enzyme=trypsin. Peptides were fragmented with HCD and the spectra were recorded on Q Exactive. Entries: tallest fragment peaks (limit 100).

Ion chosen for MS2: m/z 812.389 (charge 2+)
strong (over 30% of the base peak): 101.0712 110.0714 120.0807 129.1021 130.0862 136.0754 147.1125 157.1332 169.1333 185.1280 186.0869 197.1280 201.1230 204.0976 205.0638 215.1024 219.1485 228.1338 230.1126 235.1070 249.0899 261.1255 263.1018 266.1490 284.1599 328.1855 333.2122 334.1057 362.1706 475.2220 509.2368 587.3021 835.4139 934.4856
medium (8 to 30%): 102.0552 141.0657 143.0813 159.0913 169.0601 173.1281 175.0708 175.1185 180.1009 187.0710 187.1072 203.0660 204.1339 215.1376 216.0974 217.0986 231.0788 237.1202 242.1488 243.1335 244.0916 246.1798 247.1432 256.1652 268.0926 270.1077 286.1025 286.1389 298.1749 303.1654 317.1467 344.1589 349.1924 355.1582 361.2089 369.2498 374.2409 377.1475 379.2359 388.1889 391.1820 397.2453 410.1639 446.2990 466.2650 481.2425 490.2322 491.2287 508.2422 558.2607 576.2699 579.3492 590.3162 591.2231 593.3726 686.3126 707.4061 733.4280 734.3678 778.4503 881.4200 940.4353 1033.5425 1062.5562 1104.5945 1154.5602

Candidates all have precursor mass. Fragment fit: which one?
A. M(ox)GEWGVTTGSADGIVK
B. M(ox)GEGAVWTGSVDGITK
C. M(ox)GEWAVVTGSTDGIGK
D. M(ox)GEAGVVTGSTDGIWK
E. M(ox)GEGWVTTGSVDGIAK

Answer C: M(ox)GEWAVVTGSTDGIGK.

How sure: 0.99
Peaks accounted for:
Imm-E	102.0552
y(1)-18	129.1021
y(1)-17	130.0862
b(2)-64	141.0657
y(1)	147.1125
Imm-W	159.0913
y(2)-17	187.1072
y(2)	204.1339
b(2)	205.0638
b(3)-64	270.1077
b(3)	334.1057
y(4)	374.2409
y(6)	590.3162
b(5)	591.2231
y(8)	734.3678
y(9)	835.4139
y(10)	934.4856
y(11)	1033.5425
y(12)	1104.5945